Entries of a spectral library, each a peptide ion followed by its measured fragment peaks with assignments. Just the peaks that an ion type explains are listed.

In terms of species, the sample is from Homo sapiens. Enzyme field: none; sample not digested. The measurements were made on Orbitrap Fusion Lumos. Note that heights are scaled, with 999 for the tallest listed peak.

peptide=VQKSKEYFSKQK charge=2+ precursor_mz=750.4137
129.102 59 y1-H2O
228.134 31 b2
258.144 10 y2-NH3
275.170 11 y2
692.366 12 y11-NH3++
700.397 12 b6
800.426 14 y6
929.468 18 y7
1010.526 13 b8
1057.561 19 y8
1097.557 13 b9
1126.586 11 y9-H2O
1144.599 77 y9
1225.659 33 b10
1272.696 144 y10
1335.705 22 b11-H2O
1353.716 49 b11
1400.749 38 y11
1499.817 999 p
Chance of being right: 99%

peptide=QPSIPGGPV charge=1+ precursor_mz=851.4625
127.086 10 internal-PG-CO
155.081 46 internal-PG
212.103 76 internal-PGG
215.139 198 y2
226.118 54 b2
272.160 136 y3
298.175 14 internal-PSI
309.155 28 internal-PGGP
311.170 11 y4-H2O
313.150 56 b3
329.181 56 y4
398.239 16 a4
408.223 245 b4-H2O
409.207 59 b4-NH3
426.234 999 b4
539.318 51 y6
562.297 21 b6-H2O
563.281 16 b6-NH3
619.318 28 b7-H2O
637.328 15 b7
734.382 19 b8
833.450 428 p-H2O
Chance of being right: 99%

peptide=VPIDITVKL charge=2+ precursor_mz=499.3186
132.101 43 y1
169.133 32 a2
183.148 43 internal-PI-CO
197.128 44 b2
211.144 34 internal-PI
229.118 14 internal-ID
260.195 39 y2
326.169 53 internal-PID
425.238 30 b4
429.233 20 internal-DITV
439.253 46 internal-PIDI
440.778 25 y8-H2O++
460.313 25 y4
621.359 75 b6-H2O
639.370 41 b6
688.422 157 y6
801.505 139 y7
898.555 999 y8
997.621 148 p
Chance of being right: 99%